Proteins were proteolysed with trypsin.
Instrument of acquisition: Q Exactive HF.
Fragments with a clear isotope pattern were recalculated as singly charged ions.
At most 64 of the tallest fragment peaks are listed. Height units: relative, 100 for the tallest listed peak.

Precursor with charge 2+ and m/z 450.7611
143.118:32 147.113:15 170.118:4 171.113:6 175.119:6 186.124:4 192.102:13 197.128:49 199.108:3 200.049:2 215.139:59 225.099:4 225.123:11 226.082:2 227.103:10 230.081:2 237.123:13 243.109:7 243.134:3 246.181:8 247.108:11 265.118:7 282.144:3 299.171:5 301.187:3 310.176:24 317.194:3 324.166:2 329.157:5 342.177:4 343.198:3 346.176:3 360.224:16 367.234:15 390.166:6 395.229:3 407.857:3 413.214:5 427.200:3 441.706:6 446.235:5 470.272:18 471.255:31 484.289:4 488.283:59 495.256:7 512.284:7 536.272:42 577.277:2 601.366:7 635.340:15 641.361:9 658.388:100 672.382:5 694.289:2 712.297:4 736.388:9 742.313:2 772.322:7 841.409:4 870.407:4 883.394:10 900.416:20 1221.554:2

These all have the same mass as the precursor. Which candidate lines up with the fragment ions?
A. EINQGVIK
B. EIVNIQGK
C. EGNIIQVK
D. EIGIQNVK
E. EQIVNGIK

It is D, EIGIQNVK. Matched b and y ions: 3 for A, 3 for B, 2 for C, 8 for D and 1 for E.

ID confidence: 0.99
Identified fragments:
ion	m/z
internal IG-CO	143.118
y(1)	147.113
internal IG	171.113
a(2)	215.139
b(2)-H2O	225.123
internal QN	243.109
b(2)	243.134
y(2)	246.181
b(3)-H2O	282.144
internal GIQ	299.171
y(5)++	301.187
internal QNV	342.177
y(3)-NH3	343.198
y(3)	360.224
b(4)-H2O	395.229
internal GIQN	413.214
y(4)-H2O	470.272
y(4)-NH3	471.255
y(4)	488.283
y(5)	601.366
y(6)-NH3	641.361
y(6)	658.388